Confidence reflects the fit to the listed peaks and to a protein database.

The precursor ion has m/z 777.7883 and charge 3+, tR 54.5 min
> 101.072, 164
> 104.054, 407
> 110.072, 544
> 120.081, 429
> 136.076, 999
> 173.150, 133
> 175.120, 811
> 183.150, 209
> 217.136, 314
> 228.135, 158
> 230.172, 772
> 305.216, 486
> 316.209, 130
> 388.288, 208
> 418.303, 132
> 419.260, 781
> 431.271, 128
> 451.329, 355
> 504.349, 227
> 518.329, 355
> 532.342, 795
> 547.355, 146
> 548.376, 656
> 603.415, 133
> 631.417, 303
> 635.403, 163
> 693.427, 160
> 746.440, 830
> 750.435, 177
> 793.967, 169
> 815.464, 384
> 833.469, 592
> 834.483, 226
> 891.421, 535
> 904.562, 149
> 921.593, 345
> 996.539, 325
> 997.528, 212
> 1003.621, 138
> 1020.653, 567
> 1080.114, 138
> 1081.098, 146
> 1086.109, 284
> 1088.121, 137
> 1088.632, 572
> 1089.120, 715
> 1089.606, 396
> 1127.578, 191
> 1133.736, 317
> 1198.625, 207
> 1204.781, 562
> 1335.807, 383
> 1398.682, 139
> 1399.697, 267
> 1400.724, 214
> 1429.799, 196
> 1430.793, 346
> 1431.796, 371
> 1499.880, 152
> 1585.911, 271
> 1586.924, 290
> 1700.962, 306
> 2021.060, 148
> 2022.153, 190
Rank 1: [+304.2071]-NLVDSYMAIVNK[+304.2071]TVR
Match confidence: almost certain
PTMs: a TMTpro tag on the N-terminus and a TMTpro tag on K12
Error: +6.6 ppm
Share of listed intensity explained: 50%
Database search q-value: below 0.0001
Species: Mus musculus
Order not shown by the fragments: N11-V14
Assigned peaks: y1 +R (175.12), y5 (921.59), y6 +V (1020.65), y7 +I (1133.74), y8 +A (1204.78), y9 +M (1335.81), y11 +SY (1585.91), y12 +D (1700.96), b1 +[+304.2071]-N (419.26), b2 +L (532.34), b3 +V (631.42), b4 +D (746.44), b5 +S (833.47), b6 +Y (996.54), b7 +M (1127.58), b8 +A (1198.63), y5-NH3 (904.56), y6-NH3 (1003.62), b5-H2O (815.46), a2 (504.35), a3 (603.42), int. NK[+304.2071] (547.36), imm. M (104.05), imm. Y (136.08), tag ion (305.22), y11 isotope (1586.92)

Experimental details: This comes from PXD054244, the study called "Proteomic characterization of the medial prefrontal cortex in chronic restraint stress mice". Biological source: Mus musculus. Conditions of this sample: material: medial prefrontal cortex. Cleavage enzyme: trypsin. Mass spectrometer: Orbitrap Fusion Lumos.